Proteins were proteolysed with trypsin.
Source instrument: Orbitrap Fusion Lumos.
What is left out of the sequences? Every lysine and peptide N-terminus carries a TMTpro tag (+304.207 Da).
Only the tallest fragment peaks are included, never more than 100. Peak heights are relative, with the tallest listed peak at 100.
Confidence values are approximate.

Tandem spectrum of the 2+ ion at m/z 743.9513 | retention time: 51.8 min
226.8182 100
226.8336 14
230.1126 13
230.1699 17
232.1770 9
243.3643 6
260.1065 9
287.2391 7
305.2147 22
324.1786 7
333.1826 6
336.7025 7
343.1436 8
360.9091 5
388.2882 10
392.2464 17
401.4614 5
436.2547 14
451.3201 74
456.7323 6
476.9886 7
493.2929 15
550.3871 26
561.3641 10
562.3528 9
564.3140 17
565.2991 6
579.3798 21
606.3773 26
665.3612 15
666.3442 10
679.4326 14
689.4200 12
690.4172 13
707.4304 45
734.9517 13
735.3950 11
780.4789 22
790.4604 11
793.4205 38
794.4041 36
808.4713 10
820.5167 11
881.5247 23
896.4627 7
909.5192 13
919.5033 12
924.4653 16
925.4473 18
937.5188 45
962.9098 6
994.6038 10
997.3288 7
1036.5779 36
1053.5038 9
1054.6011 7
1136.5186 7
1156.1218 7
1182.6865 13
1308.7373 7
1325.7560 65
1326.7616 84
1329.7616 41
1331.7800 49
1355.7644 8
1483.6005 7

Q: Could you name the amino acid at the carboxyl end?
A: Lysine, i.e. K.

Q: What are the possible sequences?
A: STLTTEVK
ID confidence: 99%

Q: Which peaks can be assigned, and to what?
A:
mz,ion
305.2147,tag ion
392.2464,b1
451.3201,y1
493.2929,b2
550.3871,y2
606.3773,b3
679.4326,y3
689.4200,b4-H2O
707.4304,b4
734.9517,parent-H2O++
780.4789,y4
790.4604,b5-H2O
808.4713,b5
881.5247,y5
909.5192,a6
919.5033,b6-H2O
937.5188,b6
994.6038,y6
1036.5779,b7

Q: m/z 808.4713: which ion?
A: Peak at m/z 808.4713, assigned b5: the first 5 residues (STLTT), charge 1+.

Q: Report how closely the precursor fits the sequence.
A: The m/z should be 743.9523 in theory, so the error is -1.3 ppm.

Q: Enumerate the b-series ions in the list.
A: b1, b2, b3, b4, b5, b6 and b7.